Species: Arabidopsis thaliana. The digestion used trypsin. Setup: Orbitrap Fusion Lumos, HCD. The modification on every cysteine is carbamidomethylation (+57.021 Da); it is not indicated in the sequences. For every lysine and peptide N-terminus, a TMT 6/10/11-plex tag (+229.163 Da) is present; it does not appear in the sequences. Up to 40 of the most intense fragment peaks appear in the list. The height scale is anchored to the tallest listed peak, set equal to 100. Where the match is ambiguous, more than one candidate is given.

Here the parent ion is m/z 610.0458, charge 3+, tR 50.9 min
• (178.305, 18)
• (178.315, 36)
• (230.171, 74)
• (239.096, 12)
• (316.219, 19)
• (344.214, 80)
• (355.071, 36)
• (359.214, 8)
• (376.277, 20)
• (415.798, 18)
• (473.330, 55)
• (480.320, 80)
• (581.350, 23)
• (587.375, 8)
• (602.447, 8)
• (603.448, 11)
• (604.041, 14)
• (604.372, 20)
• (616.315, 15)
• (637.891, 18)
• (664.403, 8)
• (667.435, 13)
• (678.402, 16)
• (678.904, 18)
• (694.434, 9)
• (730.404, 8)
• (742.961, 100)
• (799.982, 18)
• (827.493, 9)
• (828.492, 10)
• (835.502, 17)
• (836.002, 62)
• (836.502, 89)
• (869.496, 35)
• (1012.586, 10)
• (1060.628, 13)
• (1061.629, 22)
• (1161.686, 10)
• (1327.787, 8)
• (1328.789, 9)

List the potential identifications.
{"NPLLSDEKPK": "99%"}

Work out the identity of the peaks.
230.171 cleaved tag | 316.219 a1 | 344.214 b1 | 376.277 y1 | 415.798 y3²⁺ | 473.330 y2 | 480.320 y4²⁺ | 581.350 y6²⁺ | 604.041 parent-H2O³⁺ | 604.372 parent-NH3³⁺ | 637.891 y7²⁺ | 667.435 b4 | 678.402 b8²⁺ | 678.904 b8²⁺ M+1 | 694.434 y8²⁺ | 742.961 y9²⁺ | 869.496 b6 | 1161.686 y6

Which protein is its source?
Ankyrin repeat domain-containing protein 2A (AKR2A, Q9SAR5), residues 8 to 17 (not unique: other genes encoding it, 2).

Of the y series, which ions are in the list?
y1, y2, y3, y4, y6, y7, y8 and y9.

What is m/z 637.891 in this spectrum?
At m/z 637.891 the ion is y7²⁺, which denotes the last 7 residues (LSDEKPK), charge 2+.

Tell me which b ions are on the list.
b1, b4, b6 and b8.